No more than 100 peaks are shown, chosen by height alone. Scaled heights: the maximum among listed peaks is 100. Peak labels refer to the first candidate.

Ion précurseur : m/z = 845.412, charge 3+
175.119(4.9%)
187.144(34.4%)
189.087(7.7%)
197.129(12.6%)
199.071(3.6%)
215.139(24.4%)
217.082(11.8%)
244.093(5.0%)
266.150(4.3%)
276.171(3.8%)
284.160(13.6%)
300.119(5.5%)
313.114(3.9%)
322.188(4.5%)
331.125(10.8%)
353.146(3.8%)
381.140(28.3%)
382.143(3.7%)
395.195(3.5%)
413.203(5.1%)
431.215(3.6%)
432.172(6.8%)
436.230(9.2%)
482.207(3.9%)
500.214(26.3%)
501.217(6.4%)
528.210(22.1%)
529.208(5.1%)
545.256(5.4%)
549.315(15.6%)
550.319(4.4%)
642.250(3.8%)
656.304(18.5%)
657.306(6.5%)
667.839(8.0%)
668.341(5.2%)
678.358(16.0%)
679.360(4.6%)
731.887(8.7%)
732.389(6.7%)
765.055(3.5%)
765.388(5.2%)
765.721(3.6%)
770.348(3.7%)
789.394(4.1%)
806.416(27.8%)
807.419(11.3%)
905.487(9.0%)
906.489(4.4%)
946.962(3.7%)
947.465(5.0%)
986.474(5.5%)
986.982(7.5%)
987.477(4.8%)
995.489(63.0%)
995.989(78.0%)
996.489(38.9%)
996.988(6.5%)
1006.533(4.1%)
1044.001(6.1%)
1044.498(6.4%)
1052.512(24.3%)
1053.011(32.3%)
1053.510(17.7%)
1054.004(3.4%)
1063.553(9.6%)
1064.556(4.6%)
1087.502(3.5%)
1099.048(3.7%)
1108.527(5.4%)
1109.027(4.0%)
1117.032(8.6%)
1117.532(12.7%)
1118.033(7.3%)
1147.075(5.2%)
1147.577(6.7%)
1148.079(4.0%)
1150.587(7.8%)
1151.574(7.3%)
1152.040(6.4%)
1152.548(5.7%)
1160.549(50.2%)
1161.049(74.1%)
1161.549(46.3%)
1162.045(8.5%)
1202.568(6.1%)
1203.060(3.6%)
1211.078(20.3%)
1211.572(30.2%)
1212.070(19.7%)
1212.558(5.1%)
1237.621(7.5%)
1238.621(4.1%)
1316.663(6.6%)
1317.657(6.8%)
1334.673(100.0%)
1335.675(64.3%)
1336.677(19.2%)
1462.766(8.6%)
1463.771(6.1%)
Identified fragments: 175.119 is y1+; 322.188 is y2+; 436.230 is y3+; 549.315 is y4+; 678.358 is y5+; 806.416 is y6+; 905.487 is y7+; 1006.533 is y8+; 1063.553 is y9+; 1150.587 is y10+; 1237.621 is y11+; 1334.673 is y12+; 667.839 is y12++; 1462.766 is y13+; 731.887 is y13++; 946.962 is y17++; 995.489 is y18++; 1052.512 is y19++; 1117.032 is y20++; 1160.549 is y21++; 1211.078 is y22++; 215.139 is b2+; 431.215 is b4+; 545.256 is b5+; 789.394 is y6-NH3+; 395.195 is y6-NH3++; 1316.663 is y12-H2O+; 986.474 is y18-H2O++; 986.982 is y18-NH3++; 1044.001 is y19-NH3++; 1108.527 is y20-NH3++; 1152.040 is y21-NH3++; 1202.568 is y22-NH3++; 197.129 is b2-H2O+; 284.160 is b3-H2O+; 413.203 is b4-H2O+; 187.144 is a2+; 189.087 is internal TS; 199.071 is internal SE-H2O; 217.082 is internal SE; 244.093 is internal EN; 276.171 is internal FK; 313.114 is internal SEN-H2O; 331.125 is internal SEN; 381.140 is internal PD(-h2o)EG; 432.172 is internal TSEN; 528.210 is internal PD(-h2o)EGF; 656.304 is internal PD(-h2o)EGFK; 382.143 is internal PD(-h2o)EG iso1; 550.319 is y4+ iso1; 657.306 is internal PD(-h2o)EGFK iso1; 668.341 is y12++ iso1; 679.360 is y5+ iso1; 732.389 is y13++ iso1; 807.419 is y6+ iso1; 906.489 is y7+ iso1; 947.465 is y17++ iso1; 987.477 is y18-NH3++ iso1; 995.989 is y18++ iso1; 996.489 is y18++ iso2; 996.988 is y18++ iso3; 1044.498 is y19-NH3++ iso1; 1053.011 is y19++ iso1; 1053.510 is y19++ iso2; 1054.004 is y19++ iso3; 1064.556 is y9+ iso1; 1109.027 is y20-NH3++ iso1; 1117.532 is y20++ iso1; 1118.033 is y20++ iso2; 1152.548 is y21-NH3++ iso1; 1161.049 is y21++ iso1; 1161.549 is y21++ iso2; 1162.045 is y21++ iso3; 1203.060 is y22-NH3++ iso1; 1211.572 is y22++ iso1; 1212.070 is y22++ iso2; 1238.621 is y11+ iso1; 1317.657 is y12-H2O+ iso1; 1335.675 is y12+ iso1; 1336.677 is y12+ iso2; 1463.771 is y13+ iso1
First choice: ITSENPD(-h2o)EGFKPSSGTVQELNFR
Certainty: uncertain, 50%
Other contenders: ITSENPDE(-h2o)GFKPSSGTVQELNFR (uncertain, 40%)
Observed mass: 2533.214 Da

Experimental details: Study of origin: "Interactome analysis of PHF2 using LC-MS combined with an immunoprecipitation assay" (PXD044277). The sample comes from Homo sapiens. The sample: strain: HepG2; material: cells; genotype: overexpression of Flag/SBP-tagged PHF2; extract: streptavidin affinity pull-down; treatment: bait: Flag/SBP-PHF2. Proteolytic enzyme: trypsin. Spectra were recorded on Q Exactive using HCD fragmentation.